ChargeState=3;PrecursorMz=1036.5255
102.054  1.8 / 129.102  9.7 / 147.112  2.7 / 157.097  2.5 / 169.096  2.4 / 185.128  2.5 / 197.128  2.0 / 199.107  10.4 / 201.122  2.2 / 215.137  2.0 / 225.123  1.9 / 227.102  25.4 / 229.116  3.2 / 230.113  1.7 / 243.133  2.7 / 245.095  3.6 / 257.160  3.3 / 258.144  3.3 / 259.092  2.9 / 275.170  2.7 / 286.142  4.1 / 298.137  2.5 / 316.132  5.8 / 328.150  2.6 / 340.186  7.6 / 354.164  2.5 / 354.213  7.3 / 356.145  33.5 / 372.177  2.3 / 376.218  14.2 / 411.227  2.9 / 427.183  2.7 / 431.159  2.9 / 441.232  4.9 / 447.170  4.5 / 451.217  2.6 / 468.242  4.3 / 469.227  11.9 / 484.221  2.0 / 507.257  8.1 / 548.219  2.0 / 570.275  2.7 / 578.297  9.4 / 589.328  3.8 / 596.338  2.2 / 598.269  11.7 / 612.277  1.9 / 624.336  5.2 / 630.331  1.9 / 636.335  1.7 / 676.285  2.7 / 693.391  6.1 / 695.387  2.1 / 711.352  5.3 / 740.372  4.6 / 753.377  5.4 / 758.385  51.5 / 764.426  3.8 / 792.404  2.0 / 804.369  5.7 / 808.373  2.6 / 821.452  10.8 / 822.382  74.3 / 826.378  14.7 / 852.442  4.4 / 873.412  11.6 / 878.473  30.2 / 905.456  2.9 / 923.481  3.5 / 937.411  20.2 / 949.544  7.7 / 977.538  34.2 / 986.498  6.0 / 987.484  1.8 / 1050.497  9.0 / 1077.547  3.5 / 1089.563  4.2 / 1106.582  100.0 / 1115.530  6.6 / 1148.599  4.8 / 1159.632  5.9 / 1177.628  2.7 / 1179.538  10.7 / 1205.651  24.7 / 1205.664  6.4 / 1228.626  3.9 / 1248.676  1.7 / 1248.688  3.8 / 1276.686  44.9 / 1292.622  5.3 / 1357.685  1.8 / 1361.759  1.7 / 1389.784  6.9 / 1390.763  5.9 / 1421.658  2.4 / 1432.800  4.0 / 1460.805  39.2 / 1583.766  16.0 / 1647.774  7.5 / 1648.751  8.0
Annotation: y(1) +K (147.112), y(2) +Q (275.170), y(3) +T (376.218), y(4) +M (507.257), y(5) +A (578.297), y(7) +PM(ox) (822.382), y(8) +D (937.411), y(9) +L (1050.497), y(10) +E (1179.538), y(11) +L (1292.622), y(12) +E (1421.658), y(14) +PE (1647.774), b(4) (354.213), b(7) +PEL (693.391), b(8) +Q (821.452), b(8)^2 (411.227), b(9) +G (878.473), b(10) +V (977.538), b(11) +E (1106.582), b(12) +V (1205.651), b(13) +A (1276.686), b(14) +L (1389.784), b(14)^2 (695.387), b(15) +A (1460.805), y(1)-18 (129.102), y(2)-18 (257.160), y(2)-17 (258.144), y(6)-18^2 (354.164), y(7)-64 (758.385), y(7)-18 (804.369), y(8)-64 (873.412), y(9)-64 (986.498), y(11)-64 (1228.626), y(14)-64 (1583.766), b(2)-17 (169.096), b(11)-17 (1089.563), b(13)-17^2 (630.331), b(26)-18^2 (1357.685), a(10) (949.544), a(13) (1248.688), GV internal (157.097), AL internal (185.128), PE-28 internal (199.107), VE-28 internal (201.122), EL-28 internal (215.137), EL-18 internal (225.123), PE internal (227.102), VE internal (229.116), TQ internal (230.113), EL internal (243.133), PM(ox) internal (245.095), EE internal (259.092), APE internal (298.137), PM(ox)A internal (316.132), PEL internal (340.186), PEE internal (356.145), EEL internal (372.177), APEE internal (427.183), DPM(ox)A internal (431.159), PM(ox)AM internal (447.170), PELQ internal (468.242), PEEL internal (469.227), PM(ox)AMT internal (548.219), PEELE internal (598.269), PELQGV internal (624.336), PAPELQ internal (636.335), PEELEL internal (711.352), Imm-E (102.054)
Assignment: KGPAPELQGVEVALAPEELELDPM(ox)AMTQK (confidence 99%)
Calculated mass: 3106.5566 Da | Precursor mass error: -0.6 ppm | Intensity explained: 86% | Bonds covered: 21 of 28 | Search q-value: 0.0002

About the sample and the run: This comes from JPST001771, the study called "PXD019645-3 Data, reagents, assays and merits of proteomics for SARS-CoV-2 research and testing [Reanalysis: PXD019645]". Sample conditions: material: cells. Proteins were cut into peptides with trypsin. What were the spectra measured on? Orbitrap Fusion Lumos.